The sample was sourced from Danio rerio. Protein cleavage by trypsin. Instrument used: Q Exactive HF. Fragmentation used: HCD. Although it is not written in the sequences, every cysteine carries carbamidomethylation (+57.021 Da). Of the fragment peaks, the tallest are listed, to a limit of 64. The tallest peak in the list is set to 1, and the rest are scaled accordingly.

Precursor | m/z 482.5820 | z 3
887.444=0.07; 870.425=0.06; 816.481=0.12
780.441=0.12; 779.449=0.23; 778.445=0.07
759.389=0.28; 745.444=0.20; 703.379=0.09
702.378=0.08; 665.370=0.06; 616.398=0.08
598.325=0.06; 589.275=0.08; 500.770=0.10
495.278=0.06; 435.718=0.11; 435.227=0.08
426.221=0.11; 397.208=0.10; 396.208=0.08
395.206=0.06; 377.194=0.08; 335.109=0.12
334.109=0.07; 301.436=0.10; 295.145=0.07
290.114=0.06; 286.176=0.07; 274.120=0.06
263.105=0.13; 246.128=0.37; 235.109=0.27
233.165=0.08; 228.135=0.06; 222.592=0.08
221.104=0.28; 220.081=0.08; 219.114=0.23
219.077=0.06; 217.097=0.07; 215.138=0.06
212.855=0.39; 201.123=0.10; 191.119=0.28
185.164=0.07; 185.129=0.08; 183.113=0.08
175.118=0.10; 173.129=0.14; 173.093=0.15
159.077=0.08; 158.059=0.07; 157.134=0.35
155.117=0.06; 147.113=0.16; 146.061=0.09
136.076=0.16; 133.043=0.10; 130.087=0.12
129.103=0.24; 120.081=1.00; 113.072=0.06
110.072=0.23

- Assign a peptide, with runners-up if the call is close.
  {"CLTALQGLYHNR": 0.99}

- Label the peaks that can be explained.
  246.128  a2
759.389  y6
110.072  immonium H
136.076  immonium Y
426.221  y3
435.718  y7-NH3(2+)
175.118  y1
500.770  y8(2+)
133.043  a1
589.275  y4
702.378  y5
887.444  y7
286.176  int LTA
295.145  y4(2+)
870.425  y7-NH3
274.120  b2

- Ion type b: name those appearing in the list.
  b2.